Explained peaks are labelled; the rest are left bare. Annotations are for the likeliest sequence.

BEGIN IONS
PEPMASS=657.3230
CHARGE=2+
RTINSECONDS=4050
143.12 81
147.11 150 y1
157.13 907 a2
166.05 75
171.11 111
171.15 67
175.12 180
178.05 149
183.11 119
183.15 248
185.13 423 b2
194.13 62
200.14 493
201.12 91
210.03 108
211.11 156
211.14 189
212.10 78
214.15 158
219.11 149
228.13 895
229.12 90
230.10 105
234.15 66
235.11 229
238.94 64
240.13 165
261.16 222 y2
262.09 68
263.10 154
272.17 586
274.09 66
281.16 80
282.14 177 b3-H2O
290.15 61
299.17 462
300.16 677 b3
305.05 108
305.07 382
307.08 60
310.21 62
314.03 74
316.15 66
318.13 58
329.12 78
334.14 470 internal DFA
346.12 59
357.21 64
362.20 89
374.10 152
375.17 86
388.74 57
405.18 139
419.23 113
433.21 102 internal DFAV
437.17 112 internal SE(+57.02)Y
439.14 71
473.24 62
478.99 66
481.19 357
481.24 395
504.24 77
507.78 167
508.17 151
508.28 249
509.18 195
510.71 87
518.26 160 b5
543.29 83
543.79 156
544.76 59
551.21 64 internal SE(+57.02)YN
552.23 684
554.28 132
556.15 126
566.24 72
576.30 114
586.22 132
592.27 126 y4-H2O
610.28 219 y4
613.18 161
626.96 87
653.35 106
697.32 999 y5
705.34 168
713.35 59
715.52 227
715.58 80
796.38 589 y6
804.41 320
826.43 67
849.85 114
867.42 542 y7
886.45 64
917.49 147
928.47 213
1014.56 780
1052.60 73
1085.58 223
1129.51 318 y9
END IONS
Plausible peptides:
  ALDFAVSE(+57.02)YNK [25%]
Measured neutral mass: 1312.631 Da

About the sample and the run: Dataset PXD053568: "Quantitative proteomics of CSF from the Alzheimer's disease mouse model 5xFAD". Species sampled: Mus musculus. Experimental condition: material: cerebrospinal fluid. For digestion, trypsin was used. Mass spectrometer: Q Exactive HF. Fragmentation method: HCD.